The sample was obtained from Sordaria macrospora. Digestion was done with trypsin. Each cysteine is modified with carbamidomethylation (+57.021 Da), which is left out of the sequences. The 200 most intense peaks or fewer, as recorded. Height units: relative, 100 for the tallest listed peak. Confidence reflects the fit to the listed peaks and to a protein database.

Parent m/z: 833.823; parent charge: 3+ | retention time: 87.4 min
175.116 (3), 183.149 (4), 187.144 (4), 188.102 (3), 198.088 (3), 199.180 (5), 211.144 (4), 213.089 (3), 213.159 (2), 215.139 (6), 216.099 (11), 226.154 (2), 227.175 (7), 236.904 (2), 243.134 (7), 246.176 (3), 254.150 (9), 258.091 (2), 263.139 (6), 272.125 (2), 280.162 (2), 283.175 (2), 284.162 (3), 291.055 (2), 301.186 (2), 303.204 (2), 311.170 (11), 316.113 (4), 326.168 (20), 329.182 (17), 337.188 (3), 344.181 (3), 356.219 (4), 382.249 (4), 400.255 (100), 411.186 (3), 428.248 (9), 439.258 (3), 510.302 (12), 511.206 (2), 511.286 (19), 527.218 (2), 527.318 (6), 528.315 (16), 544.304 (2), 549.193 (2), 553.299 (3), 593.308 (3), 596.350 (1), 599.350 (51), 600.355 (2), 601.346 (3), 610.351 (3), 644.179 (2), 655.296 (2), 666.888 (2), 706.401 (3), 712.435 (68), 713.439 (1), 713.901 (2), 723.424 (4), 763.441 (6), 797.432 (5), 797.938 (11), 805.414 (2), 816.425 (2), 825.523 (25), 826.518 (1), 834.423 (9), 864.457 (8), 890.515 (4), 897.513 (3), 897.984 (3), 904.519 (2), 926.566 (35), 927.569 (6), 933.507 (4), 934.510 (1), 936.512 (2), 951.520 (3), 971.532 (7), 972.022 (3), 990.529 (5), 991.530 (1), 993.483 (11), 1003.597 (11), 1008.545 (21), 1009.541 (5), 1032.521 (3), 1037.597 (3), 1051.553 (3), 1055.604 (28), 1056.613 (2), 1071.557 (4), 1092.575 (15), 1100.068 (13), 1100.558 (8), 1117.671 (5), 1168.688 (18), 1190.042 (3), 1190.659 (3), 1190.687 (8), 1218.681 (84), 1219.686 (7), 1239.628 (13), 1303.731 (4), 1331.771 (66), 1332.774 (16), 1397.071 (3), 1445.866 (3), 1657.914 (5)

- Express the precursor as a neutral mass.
  2498.447 Da, i.e. (m/z − 1.00728) × 3.

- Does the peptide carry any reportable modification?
  Nope.

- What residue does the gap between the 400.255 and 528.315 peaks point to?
  Spacing 128.060 -> glutamine (Q), residue mass 128.059.

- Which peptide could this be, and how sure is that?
  NTIVVVHSTGPIILETILAQPGVK 99%

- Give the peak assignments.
  y2 (246.176), y3 (303.204), y4 (400.255), y5 (528.315), y6 (599.350), y7 (712.435), y8 (825.523), y9 (926.566), y10 (1055.604), y11 (1168.688), b2 (216.099), b3 (329.182), b4 (428.248), b5 (527.318), b7 (763.441), b9 (951.520), b10 (1008.545), b11 2+ (553.299), b12 (1218.681), b13 (1331.771), y5-NH3 (511.286), y10-H2O (1037.597), b2-H2O (198.088), b3-H2O (311.170), b5-NH3 (510.302), b9-H2O (933.507), b10-H2O (990.529), b11-H2O 2+ (544.304), b16-NH3 (1657.914), a2 (188.102), a3 (301.186), a12 (1190.687), int PI-CO (183.149), int TI-CO (187.144), int II-CO (199.180), int PI (211.144), int IV (213.159), int TI (215.139), int II (227.175), int LE (243.134), int PGV (254.150), int LET-H2O (326.168), int LET (344.181), int ILE (356.219), y6 isotope (600.355), y7 isotope (713.439), y9 isotope (927.569), b9-H2O isotope (934.510), b10-H2O isotope (991.530), b10 isotope (1009.541), y10 isotope (1056.613), b12 isotope (1219.686), b13 isotope (1332.774)

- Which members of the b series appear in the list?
  b2, b3, b4, b5, b7, b9, b10, b11, b12 and b13.

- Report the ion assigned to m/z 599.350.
  m/z 599.350: y6, the last 6 residues (AQPGVK), charge 1+.

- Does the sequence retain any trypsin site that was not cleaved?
  Missed sites: 0.